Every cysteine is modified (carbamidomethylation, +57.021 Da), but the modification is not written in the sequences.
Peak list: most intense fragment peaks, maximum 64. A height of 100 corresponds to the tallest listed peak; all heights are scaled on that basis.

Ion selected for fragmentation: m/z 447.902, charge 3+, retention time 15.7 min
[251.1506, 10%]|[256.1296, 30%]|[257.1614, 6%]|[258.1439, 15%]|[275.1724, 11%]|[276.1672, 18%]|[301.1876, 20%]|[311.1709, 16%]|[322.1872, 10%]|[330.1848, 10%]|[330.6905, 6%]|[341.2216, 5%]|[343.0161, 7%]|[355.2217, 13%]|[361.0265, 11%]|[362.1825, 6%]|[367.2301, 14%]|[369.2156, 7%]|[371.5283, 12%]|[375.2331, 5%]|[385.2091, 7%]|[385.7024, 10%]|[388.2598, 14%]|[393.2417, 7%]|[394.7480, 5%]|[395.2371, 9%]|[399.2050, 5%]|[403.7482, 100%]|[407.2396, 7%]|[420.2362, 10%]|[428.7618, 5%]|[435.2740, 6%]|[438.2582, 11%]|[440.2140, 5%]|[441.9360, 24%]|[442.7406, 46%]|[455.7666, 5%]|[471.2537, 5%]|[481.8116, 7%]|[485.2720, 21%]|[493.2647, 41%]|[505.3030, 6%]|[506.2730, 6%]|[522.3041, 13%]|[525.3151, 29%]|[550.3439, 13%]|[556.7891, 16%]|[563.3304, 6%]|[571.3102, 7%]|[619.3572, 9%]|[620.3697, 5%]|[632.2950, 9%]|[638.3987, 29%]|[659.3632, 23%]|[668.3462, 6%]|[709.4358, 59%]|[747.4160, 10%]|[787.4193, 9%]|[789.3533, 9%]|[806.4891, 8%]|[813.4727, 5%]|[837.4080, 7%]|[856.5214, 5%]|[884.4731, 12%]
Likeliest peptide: EAGVTPQHFVTR
Confidence: 99%
Theoretical neutral mass: 1340.6837 Da; Matched intensity: 25%; Backbone bonds with an ion: 8 of 11; Taxon: Myxococcus xanthus; Observed mass: 1340.684 Da
Labelled peaks:
[251.1506, 10%] unassigned|[256.1296, 30%] unassigned|[257.1614, 6%] unassigned|[258.1439, 15%] internal GVT|[275.1724, 11%] unassigned|[276.1672, 18%] y2|[301.1876, 20%] unassigned|[311.1709, 16%] unassigned|[322.1872, 10%] unassigned|[330.1848, 10%] y5(2+)|[330.6905, 6%] unassigned|[341.2216, 5%] unassigned|[343.0161, 7%] unassigned|[355.2217, 13%] unassigned|[361.0265, 11%] unassigned|[362.1825, 6%] unassigned|[367.2301, 14%] unassigned|[369.2156, 7%] unassigned|[371.5283, 12%] unassigned|[375.2331, 5%] y3|[385.2091, 7%] y6-18(2+)|[385.7024, 10%] y6-17(2+)|[388.2598, 14%] unassigned|[393.2417, 7%] unassigned|[394.7480, 5%] unassigned|[395.2371, 9%] unassigned|[399.2050, 5%] unassigned|[403.7482, 100%] unassigned|[407.2396, 7%] unassigned|[420.2362, 10%] unassigned|[428.7618, 5%] unassigned|[435.2740, 6%] unassigned|[438.2582, 11%] unassigned|[440.2140, 5%] b5-18|[441.9360, 24%] unassigned|[442.7406, 46%] y7(2+)|[455.7666, 5%] unassigned|[471.2537, 5%] unassigned|[481.8116, 7%] unassigned|[485.2720, 21%] unassigned|[493.2647, 41%] y8(2+)|[505.3030, 6%] unassigned|[506.2730, 6%] unassigned|[522.3041, 13%] y4|[525.3151, 29%] unassigned|[550.3439, 13%] unassigned|[556.7891, 16%] unassigned|[563.3304, 6%] unassigned|[571.3102, 7%] y10(2+)|[619.3572, 9%] unassigned|[620.3697, 5%] unassigned|[632.2950, 9%] unassigned|[638.3987, 29%] unassigned|[659.3632, 23%] y5|[668.3462, 6%] unassigned|[709.4358, 59%] unassigned|[747.4160, 10%] unassigned|[787.4193, 9%] y6|[789.3533, 9%] unassigned|[806.4891, 8%] unassigned|[813.4727, 5%] unassigned|[837.4080, 7%] unassigned|[856.5214, 5%] unassigned|[884.4731, 12%] y7

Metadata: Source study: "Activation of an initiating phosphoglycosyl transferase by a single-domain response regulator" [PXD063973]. Origin (species): Myxococcus xanthus DK 1622. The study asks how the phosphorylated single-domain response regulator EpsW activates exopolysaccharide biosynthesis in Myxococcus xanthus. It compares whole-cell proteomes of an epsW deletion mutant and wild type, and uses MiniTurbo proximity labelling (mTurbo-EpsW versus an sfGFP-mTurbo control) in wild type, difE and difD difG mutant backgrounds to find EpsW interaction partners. Experimental condition: strain: DK1622 background; material: cells. For digestion, trypsin was used. Mass spectrometer: Orbitrap Exploris 480. Fragmentation method: HCD.